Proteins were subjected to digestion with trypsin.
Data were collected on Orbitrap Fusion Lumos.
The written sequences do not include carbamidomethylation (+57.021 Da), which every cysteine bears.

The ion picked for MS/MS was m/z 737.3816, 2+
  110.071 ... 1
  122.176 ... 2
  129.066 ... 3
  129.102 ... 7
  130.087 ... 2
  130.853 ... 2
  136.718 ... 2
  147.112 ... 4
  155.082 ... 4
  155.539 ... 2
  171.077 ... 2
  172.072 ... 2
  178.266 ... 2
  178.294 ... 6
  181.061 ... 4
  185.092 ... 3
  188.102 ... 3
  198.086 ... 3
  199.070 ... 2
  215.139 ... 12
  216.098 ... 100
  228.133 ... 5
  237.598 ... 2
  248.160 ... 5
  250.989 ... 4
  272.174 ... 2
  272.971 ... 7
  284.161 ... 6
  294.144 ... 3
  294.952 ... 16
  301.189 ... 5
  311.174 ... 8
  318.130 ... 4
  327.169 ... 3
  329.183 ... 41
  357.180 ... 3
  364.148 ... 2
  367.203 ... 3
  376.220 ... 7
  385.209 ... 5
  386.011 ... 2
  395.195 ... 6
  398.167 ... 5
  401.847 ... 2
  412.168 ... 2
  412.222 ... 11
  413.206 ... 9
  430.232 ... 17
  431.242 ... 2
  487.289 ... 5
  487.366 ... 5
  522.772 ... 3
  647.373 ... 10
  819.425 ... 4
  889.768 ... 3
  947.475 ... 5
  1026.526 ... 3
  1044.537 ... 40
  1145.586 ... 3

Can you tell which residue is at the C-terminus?
K, that is, lysine.

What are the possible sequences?
  TNLTPGAGN(deam)GTLGATK (fairly confident, 95%)

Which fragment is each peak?
147.112 y1; 248.160 y2; 376.220 y4; 647.373 y7; 819.425 y9; 947.475 y11; 1044.537 y12; 522.772 y12^2; 1145.586 y13; 216.098 b2; 329.183 b3; 430.232 b4; 129.102 y1-18; 130.087 y1-17; 1026.526 y12-18; 198.086 b2-18; 199.070 b2-17; 311.174 b3-18; 412.222 b4-18; 413.206 b4-17; 188.102 a2; 301.189 a3; 129.066 internal GA; 155.082 internal PG; 215.139 internal LT; 228.133 internal NL; 327.169 internal TPGA; 398.167 internal PGAGN(deam)

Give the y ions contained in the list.
y1, y2, y4, y7, y9, y11, y12 and y13.

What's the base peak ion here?
The annotation at m/z 216.098 is b2, which stands for the first 2 residues (TN), charge 1+.

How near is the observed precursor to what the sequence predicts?
By calculation the m/z is 737.3808, which means an error of +1.1 ppm.